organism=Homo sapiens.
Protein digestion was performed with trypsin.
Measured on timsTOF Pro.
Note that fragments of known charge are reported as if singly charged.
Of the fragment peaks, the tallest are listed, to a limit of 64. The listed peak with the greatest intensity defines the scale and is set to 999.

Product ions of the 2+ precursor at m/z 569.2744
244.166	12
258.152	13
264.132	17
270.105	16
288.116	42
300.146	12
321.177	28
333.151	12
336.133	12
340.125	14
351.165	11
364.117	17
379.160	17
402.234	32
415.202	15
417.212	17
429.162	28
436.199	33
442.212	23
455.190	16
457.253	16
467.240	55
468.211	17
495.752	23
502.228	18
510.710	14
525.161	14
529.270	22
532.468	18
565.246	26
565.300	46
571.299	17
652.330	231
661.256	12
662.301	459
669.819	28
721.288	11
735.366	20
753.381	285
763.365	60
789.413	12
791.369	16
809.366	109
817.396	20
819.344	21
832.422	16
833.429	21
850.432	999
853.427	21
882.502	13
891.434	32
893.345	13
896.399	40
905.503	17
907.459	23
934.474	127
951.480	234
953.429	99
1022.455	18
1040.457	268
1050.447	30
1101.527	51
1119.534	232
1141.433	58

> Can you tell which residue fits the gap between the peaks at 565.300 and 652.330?
Spacing 87.030 -> serine (S), residue mass 87.032.

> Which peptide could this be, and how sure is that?
GETPTSYTGPK [99%]

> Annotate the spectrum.
y2 (244.166), y4 (402.234), y5 (565.300), y6 (652.330), y7 (753.381), y8 (850.432), y9 (951.480), b3 (288.116), y7-H2O (735.366), y8-H2O (832.422), y8-NH3++ (417.212), y9-H2O++ (467.240), b3-H2O (270.105), b5-H2O (468.211), b8-H2O (819.344)